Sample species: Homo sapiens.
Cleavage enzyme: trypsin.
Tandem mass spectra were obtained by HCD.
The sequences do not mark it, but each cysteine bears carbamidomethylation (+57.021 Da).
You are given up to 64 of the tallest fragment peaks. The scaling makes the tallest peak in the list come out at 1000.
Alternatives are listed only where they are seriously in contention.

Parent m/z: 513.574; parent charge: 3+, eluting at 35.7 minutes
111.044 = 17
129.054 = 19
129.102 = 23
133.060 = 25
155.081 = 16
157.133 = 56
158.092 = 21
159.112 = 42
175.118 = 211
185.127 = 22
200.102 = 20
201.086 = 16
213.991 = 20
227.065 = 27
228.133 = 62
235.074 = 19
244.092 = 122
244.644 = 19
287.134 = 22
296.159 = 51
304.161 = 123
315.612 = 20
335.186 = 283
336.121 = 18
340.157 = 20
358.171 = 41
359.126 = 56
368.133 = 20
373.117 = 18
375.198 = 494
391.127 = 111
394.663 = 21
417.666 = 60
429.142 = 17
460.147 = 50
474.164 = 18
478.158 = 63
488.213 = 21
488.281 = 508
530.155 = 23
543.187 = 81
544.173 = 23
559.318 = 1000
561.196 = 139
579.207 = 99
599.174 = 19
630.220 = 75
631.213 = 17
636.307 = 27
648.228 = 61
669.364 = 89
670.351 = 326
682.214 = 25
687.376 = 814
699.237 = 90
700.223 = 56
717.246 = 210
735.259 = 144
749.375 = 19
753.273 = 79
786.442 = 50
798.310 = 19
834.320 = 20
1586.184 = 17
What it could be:
- DQM[Oxidation]STSSVQALAER, very high, 99%
Molecular formula: C60H103N19O26S | Calculated mass: 1537.7042 Da | Intensity explained: 82% | Backbone bonds with an ion: 11 of 13 | Protein match: Syntaxin-6 (STX6, O43752) | Residues: 104-117 | Protein's organism: Homo sapiens | Precursor neutral mass: 1537.700 Da | Order not fixed by the main ion series: D1-Q2
Fragment annotation: 157.133: internal AL-CO, 158.092: y1-NH3, 175.118: y1, 185.127: internal AL, 200.102: internal QA, 201.086: internal AE, 227.065: b2-NH3, 228.133: internal VQ, 235.074: internal M[Oxidation]S, 244.092: b2, 244.644: y4++, 287.134: y2-NH3, 304.161: y2, 335.186: y6-H2O++, 336.121: internal M[Oxidation]ST, 358.171: y3-NH3, 373.117: b3-H2O, 375.198: y3, 391.127: b3, 460.147: b4-H2O, 478.158: b4, 488.281: y4, 559.318: y5, 561.196: b5-H2O, 579.207: b5, 648.228: b6-H2O, 669.364: y6-H2O, 670.351: y6-NH3, 687.376: y6, 735.259: b7-H2O, 753.273: b7, 786.442: y7, 834.320: b8-H2O